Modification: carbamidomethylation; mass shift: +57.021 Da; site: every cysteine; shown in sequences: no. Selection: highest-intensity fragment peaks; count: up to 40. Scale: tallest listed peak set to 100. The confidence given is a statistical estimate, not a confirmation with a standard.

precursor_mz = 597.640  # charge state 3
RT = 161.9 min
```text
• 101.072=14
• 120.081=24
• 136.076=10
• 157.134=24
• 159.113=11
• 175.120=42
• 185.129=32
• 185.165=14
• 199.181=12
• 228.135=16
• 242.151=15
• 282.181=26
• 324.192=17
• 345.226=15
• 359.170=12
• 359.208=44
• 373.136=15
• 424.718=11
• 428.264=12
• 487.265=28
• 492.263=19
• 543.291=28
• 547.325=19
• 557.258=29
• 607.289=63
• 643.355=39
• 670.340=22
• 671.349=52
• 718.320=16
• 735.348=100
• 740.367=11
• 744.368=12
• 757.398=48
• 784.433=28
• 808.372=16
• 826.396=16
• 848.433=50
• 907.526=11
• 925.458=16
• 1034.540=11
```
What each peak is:
175.120 y1+ +R
345.226 y3+ +AV
492.263 y4+ +M[Oxidation]
607.289 y5+ +D
735.348 y6+ +Q
848.433 y7+ +I
424.718 y7++
1034.540 y9+ +SV
185.129 b2+ +LA
557.258 b5+ +DEQ
670.340 b6+ +L
428.264 y4-CH4SO+
543.291 y5-CH4SO+
671.349 y6-CH4SO+
718.320 y6-NH3+
359.170 y6-H2O++
784.433 y7-CH4SO+
826.396 b8-H2O+
925.458 b9-H2O+
157.134 a2+
242.151 int(QL)
373.136 int(DEQ)
101.072 immonium Q
Best hit: LADEQLSSVIQDM[Oxidation]AVR
Posterior probability: 99%
Next best: -
Modified residues: oxidation on M13; Formula: C74H127N21O28S; Matched intensity: 64%; Bond coverage: 10 of 15; Observed mass: 1789.898 Da; Residues whose order the peaks leave open: L1-A2, D3-Q5, S8-V9, A14-V15

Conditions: The sample originates from Homo sapiens. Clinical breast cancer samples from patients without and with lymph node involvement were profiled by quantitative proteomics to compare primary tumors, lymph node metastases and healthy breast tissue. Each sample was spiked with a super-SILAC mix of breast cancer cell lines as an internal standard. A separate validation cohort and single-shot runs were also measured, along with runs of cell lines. The peptides result from digestion with trypsin. Fragmentation by HCD.